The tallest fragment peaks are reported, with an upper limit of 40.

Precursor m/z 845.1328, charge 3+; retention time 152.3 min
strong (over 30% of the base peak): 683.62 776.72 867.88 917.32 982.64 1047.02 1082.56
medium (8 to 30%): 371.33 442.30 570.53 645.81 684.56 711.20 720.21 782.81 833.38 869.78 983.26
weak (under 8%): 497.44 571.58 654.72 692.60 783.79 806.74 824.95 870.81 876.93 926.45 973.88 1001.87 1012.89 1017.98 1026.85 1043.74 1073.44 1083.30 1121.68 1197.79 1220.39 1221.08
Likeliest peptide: [Carbamidomethyl]-TVGSLPSHDGLVSMLLSVLQAPVR
P(correct): 25%
Not ruled out: TVGSLPSH[Carbamidomethyl]DGLVSMLLSVLQAPVR [5%]; anything else [70%]
The peaks do not settle the modification site.
Peak identities, taking the likeliest candidate: 371.33 y3; 442.30 y4; 497.44 b5-H2O; 570.53 y5; 571.58 y5 isotope; 645.81 b13-H2O++; 654.72 b13++; 683.62 y6; 684.56 y6 isotope; 711.20 b14-H2O++; 720.21 b14++; 776.72 b15++; 782.81 y7; 783.79 y7 isotope; 833.38 b16++; 867.88 b17-H2O++; 869.78 y8; 870.81 y8 isotope; 876.93 b17++; 917.32 b18-H2O++; 926.45 b18++; 973.88 b19-H2O++; 982.64 y9 or b19++; 1047.02 b20++; 1073.44 b21-H2O++; 1082.56 b21++; 1121.68 b11

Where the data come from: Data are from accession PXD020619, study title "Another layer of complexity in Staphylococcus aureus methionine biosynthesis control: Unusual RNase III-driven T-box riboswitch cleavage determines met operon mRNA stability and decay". The sample was sourced from Staphylococcus aureus subsp. aureus str. Newman. Experimental condition: strain: Newman; material: cells; medium: chemically defined medium without methionine; treatment: methionine addition after methionine deprivation; dose: 10 mM methionine; time: 60 min after methionine addition; method: Orbitrap Elite, label-free. Proteolysis: trypsin. Fragmentation method: CID. Low-resolution MS/MS; allow 0.5 m/z on fragment masses.